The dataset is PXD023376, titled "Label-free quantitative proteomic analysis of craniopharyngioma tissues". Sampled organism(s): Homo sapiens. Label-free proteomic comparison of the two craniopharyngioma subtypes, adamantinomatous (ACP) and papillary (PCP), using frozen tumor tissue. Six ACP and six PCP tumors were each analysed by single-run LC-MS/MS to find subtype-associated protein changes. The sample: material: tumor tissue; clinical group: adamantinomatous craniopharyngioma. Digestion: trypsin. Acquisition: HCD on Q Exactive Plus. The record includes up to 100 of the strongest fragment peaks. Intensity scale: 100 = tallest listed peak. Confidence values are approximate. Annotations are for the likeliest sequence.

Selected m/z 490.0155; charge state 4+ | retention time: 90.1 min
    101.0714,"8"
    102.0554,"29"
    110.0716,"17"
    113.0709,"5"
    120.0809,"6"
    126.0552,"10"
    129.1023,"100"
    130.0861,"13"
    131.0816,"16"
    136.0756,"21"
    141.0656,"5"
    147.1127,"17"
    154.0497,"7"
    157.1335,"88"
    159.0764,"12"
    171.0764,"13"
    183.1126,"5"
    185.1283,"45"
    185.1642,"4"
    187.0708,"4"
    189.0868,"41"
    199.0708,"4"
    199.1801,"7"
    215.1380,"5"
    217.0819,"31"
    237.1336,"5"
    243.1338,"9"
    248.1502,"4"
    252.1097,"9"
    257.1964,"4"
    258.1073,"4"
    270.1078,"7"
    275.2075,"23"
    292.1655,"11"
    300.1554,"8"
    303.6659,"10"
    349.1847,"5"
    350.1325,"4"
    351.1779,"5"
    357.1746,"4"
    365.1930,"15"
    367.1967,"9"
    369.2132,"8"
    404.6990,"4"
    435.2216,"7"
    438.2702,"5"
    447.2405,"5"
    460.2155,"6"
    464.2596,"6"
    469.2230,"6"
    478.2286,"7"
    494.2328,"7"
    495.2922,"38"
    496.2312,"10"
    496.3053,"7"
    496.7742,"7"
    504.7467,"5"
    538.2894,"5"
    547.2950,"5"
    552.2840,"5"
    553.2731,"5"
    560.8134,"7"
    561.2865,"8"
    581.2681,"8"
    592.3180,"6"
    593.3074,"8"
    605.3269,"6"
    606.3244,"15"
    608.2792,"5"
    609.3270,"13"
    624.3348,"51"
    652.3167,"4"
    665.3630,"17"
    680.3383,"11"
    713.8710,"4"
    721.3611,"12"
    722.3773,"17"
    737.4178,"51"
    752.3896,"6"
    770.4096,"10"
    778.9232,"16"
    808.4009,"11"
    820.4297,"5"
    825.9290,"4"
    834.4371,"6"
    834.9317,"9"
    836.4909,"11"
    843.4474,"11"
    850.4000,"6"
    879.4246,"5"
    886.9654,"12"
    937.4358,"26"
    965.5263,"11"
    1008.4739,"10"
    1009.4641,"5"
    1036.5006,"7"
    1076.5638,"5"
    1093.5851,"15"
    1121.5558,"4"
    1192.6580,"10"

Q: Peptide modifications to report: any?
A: No modification to report.

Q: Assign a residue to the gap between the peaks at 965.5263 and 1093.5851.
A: Gap 128.0588: glutamine (Q), residue mass 128.0586.

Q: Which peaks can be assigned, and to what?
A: 129.1023 y1-H2O, 157.1335 a2, 624.3348 y5, 737.4178 y6, 185.1283 b2, 189.0868 int. SE-CO, 495.2922 y4, 217.0819 int. SE, 102.0554 imm E, 275.2075 y2, 136.0756 imm Y, 110.0716 imm H, 147.1127 y1, 665.3630 y11++, 722.3773 y12++, 778.9232 y13++, 131.0816 int. AS-CO, 365.1930 int. LNH, 1093.5851 y9, 606.3244 y5-H2O, 130.0861 y1-NH3, 886.9654 y15++, 159.0764 int. AS, 965.5263 y8, 836.4909 y7, 292.1655 int. YK, 843.4474 y14++, 303.6659 y5-H2O++, 770.4096 y13-NH3++, 1192.6580 y10, 252.1097 int. NH, 243.1338 int. EL, 834.9317 y14-NH3++, 369.2132 y6++, 561.2865 b10++, 300.1554 int. LEG, 101.0714 imm Q, 478.2286 int. EGYK, 494.2328 int. ELNH, 834.4371 y14-H2O++, 464.2596 int. LNHV, 349.1847 int. GYK, 438.2702 y3, 351.1779 int. NHV, 1076.5638 y9-NH3, 547.2950 y9++, 552.2840 b10-H2O++, 237.1336 int. HV, 215.1380 int. EL-CO, 538.2894 y9-H2O++, 141.0656 int. AS-H2O, 199.0708 int. SE-H2O, 248.1502 y4++, 1121.5558 b10, 258.1073 int. QE, 257.1964 y2-H2O, 357.1746 int. ELN, 713.8710 y12-NH3++, 350.1325 int. EGY, 187.0708 int. EG

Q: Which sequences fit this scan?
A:
#1 LASELNHVQEVLEGYKK: 99%

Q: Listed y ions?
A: y1, y2, y3, y4, y5, y6, y7, y8, y9, y10, y11, y12, y13, y14 and y15.

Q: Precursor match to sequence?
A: The theoretical m/z is 490.0152, which gives an error of +0.6 ppm.

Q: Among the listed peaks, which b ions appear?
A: b2 and b10.

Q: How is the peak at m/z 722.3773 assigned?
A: The signal at m/z 722.3773 corresponds to y12++, namely the last 12 residues (NHVQEVLEGYKK), charge 2+.